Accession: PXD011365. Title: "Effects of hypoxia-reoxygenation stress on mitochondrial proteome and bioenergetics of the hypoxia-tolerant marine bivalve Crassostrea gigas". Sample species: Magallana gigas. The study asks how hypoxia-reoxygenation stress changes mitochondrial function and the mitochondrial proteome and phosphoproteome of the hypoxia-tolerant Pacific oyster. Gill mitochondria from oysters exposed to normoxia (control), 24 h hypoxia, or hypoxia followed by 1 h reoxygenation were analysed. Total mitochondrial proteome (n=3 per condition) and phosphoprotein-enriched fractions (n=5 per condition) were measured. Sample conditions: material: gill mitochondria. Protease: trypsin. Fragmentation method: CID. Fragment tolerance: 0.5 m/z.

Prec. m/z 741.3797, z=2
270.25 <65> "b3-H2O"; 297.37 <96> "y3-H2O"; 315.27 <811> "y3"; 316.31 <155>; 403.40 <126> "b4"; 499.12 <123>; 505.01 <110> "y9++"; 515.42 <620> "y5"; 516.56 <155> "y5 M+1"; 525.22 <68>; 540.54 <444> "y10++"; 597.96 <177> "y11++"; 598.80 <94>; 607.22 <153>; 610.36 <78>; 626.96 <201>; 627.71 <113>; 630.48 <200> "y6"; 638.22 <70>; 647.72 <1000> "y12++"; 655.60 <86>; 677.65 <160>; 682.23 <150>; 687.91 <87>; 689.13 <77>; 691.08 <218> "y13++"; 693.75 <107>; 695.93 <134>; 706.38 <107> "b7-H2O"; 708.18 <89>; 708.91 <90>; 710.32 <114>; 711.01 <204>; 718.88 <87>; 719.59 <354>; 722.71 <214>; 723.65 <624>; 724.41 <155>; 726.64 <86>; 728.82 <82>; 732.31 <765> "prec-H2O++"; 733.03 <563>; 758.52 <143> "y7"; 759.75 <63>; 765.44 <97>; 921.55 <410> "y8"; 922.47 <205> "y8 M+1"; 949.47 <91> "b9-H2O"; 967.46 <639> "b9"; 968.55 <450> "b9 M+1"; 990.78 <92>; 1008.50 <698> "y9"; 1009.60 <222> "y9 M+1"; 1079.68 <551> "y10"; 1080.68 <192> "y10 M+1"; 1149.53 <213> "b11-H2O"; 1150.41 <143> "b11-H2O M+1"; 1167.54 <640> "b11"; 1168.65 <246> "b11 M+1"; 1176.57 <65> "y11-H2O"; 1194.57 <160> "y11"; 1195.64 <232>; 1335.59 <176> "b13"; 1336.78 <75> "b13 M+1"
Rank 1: TSVDASYKDSLPAK (confident, 99%)
Modified residues: none
Molecular formula: C64H104N16O24
Error: +2.6 ppm
Bond coverage: 11 of 13
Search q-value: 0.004
Measured neutral mass: 1480.745 Da
Residues the ladder does not order: S10-L11, P12-A13